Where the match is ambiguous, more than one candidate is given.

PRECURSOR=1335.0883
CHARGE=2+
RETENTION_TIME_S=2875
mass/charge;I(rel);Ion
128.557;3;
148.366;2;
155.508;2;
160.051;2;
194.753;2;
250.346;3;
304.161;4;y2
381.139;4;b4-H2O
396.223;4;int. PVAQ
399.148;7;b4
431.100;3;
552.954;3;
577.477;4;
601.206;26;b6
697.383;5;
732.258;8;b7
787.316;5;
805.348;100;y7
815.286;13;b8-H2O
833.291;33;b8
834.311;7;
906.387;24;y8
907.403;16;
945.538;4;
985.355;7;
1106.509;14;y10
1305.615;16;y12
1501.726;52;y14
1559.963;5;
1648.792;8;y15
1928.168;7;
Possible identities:
  [Gln->pyro-Glu]-QESASDMTSTFPVAQSLTPGSMEER, probability 0.90
Mass error: -0.5 ppm | Share of listed intensity explained: 79% | Bond coverage: 11 of 24 | Precursor neutral mass: 2668.162 Da | Order not fixed by the main ion series: Q1-A4, S5-D6, S9-T10, P12-V13, A14-Q15, S16-L17, P19-E23, E24-R25

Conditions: Species sampled: Homo sapiens. Proteolysis: trypsin. The experiment used HCD for fragmentation.